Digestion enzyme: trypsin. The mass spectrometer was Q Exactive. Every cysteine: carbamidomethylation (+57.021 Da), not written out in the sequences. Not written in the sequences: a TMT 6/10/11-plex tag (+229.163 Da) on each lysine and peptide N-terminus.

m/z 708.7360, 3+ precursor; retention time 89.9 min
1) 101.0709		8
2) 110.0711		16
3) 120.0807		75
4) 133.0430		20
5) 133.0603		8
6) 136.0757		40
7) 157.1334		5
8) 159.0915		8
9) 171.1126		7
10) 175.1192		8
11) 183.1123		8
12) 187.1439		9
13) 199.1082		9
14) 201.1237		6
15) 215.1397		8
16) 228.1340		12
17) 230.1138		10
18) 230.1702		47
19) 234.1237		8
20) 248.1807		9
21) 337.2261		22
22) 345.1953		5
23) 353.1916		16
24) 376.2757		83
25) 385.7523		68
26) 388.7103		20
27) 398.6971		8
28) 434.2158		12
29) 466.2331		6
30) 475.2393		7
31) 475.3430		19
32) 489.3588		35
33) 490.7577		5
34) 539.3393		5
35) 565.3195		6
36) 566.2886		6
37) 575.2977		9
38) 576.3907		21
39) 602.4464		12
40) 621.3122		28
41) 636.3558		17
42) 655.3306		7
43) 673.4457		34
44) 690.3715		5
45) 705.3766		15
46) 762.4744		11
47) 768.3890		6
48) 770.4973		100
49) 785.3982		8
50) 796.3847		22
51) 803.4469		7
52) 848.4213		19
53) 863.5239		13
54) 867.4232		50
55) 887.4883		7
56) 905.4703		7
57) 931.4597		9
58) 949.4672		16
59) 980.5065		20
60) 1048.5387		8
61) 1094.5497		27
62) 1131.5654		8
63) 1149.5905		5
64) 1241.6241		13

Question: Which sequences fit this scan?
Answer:
1. TFSACALNFIPPTVK - 0.99

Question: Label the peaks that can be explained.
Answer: 376.2757 -> y1 | 475.3430 -> y2 | 576.3907 -> y3 | 673.4457 -> y4 | 337.2261 -> y4++ | 770.4973 -> y5 | 385.7523 -> y5++ | 565.3195 -> b3 | 636.3558 -> b4 | 796.3847 -> b5 | 867.4232 -> b6 | 980.5065 -> b7 | 1094.5497 -> b8 | 1241.6241 -> b9 | 768.3890 -> a5 | 171.1126 -> internal PT-CO | 183.1123 -> internal TV-H2O | 199.1082 -> internal PT | 201.1237 -> internal TV | 228.1340 -> internal LN | 120.0807 -> immonium F | 133.0430 -> immonium C(cam) | 230.1702 -> whole tag

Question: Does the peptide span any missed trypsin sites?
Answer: It has none.

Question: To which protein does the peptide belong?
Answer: Ig-like domain-containing protein (A0A8C0M3T0), residues 62 to 76 (not unique: other genes encoding it, 3).